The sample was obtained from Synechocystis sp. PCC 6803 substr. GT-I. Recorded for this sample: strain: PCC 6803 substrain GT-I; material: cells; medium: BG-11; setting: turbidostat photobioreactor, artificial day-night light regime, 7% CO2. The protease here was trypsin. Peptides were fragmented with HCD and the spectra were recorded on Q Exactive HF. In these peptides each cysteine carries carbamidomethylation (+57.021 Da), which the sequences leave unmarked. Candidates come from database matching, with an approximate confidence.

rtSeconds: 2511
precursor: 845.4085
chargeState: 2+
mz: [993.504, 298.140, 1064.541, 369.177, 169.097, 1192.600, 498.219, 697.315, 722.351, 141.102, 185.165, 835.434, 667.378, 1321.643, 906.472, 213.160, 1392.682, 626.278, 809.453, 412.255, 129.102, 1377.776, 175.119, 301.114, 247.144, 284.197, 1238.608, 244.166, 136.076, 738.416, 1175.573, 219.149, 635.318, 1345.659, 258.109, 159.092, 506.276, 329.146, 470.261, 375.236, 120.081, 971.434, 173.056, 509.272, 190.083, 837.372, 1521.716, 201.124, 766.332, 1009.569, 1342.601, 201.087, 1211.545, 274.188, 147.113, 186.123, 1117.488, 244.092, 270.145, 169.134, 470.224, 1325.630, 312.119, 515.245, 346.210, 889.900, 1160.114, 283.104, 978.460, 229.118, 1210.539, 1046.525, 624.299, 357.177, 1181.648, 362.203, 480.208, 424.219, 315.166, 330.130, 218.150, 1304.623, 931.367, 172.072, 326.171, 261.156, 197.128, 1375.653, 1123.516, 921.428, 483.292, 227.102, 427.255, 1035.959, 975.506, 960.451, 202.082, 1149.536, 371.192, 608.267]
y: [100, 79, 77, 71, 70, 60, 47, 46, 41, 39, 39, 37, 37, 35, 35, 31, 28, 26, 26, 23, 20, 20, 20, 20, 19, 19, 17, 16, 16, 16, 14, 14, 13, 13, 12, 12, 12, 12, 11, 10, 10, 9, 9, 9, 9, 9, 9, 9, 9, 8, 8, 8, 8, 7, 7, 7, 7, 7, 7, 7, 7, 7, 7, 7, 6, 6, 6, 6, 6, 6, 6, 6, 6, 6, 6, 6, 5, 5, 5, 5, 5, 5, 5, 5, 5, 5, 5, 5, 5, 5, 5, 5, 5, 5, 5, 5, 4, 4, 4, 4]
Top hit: [Delta:H(2)C(2)]-AAEAEQASALSEMTVR
How sure: probable
Competing matches: none found
Mods: an acetaldehyde adduct on the N-terminus; Explained intensity: 61%; Bonds covered: 14 of 15; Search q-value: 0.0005; Protein match: Probable adenylyltransferase/sulfurtransferase MoeZ (moeB, P74344); Protein's organism: Synechocystis sp.; Order not fixed by the main ion series: A1-A2
Peaks accounted for:
175.12	y1
274.19	y2
375.24	y3
506.28	y4
635.32	y5
722.35	y6
835.43	y7
906.47	y8
993.50	y9
1064.54	y10
1192.60	y11
1321.64	y12
1392.68	y13
1521.72	y14
169.10	b2
298.14	b3
369.18	b4
498.22	b5
626.28	b6
697.32	b7
1046.53	y10-H2O
1175.57	y11-NH3
1304.62	y12-NH3
1375.65	y13-NH3
480.21	b5-H2O
608.27	b6-H2O
766.33	b8-H2O
837.37	b9-H2O
141.10	a2
270.15	a3
470.22	a5
201.09	int(AE)
201.12	int(LS)
258.11	int(EQ)
312.12	int(EAE-H2O)
329.15	int(AEQ)
330.13	int(EAE)